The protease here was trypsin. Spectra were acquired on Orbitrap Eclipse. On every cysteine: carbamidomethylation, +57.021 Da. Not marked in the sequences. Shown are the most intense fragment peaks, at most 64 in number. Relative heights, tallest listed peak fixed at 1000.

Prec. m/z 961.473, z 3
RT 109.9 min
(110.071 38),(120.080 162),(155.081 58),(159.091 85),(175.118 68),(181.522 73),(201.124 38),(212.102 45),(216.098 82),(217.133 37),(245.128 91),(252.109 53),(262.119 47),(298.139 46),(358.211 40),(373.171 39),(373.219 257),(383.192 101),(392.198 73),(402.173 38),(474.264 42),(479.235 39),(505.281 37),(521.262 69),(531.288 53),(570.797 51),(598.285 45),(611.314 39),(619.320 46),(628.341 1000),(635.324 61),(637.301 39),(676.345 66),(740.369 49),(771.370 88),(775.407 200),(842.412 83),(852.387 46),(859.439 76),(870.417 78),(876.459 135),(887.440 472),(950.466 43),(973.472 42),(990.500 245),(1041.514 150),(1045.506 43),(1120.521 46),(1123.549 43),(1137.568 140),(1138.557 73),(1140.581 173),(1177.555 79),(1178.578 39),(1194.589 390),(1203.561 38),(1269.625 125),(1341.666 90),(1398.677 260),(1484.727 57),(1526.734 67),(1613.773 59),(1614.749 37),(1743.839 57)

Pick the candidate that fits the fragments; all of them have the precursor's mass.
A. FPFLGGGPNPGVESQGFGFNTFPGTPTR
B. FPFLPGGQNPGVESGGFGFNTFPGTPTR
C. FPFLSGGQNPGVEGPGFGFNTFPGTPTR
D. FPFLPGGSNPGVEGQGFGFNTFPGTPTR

It is A, FPFLGGGPNPGVESQGFGFNTFPGTPTR.

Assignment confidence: 0.95
What each peak is: 175.118 (y1 +R) | 373.219 (y3 +PT) | 474.264 (y4 +T) | 531.288 (y5 +G) | 628.341 (y6 +P) | 775.407 (y7 +F) | 876.459 (y8 +T) | 990.500 (y9 +N) | 1137.568 (y10 +F) | 1194.589 (y11 +G) | 1341.666 (y12 +F) | 1398.677 (y13 +G) | 1526.734 (y14 +Q) | 1613.773 (y15 +S) | 245.128 (b2 +FP) | 392.198 (b3 +F) | 505.281 (b4 +L) | 619.320 (b6 +GG) | 676.345 (b7 +G) | 887.440 (b9 +PN) | 1041.514 (b11 +PG) | 1140.581 (b12 +V) | 1269.625 (b13 +E) | 1484.727 (b15 +SQ) | 611.314 (y6-NH3) | 859.439 (y8-NH3) | 973.472 (y9-NH3) | 1177.555 (y11-NH3) | 870.417 (b9-NH3) | 1123.549 (b12-NH3) | 217.133 (a2) | 155.081 (int. GP) | 212.102 (int. PN) | 216.098 (int. SQ) | 262.119 (int. FN) | 358.211 (int. PFL) | 373.171 (int. GVES) | 383.192 (int. PGVE) | 598.285 (int. PGVESQ) | 120.080 (F immonium)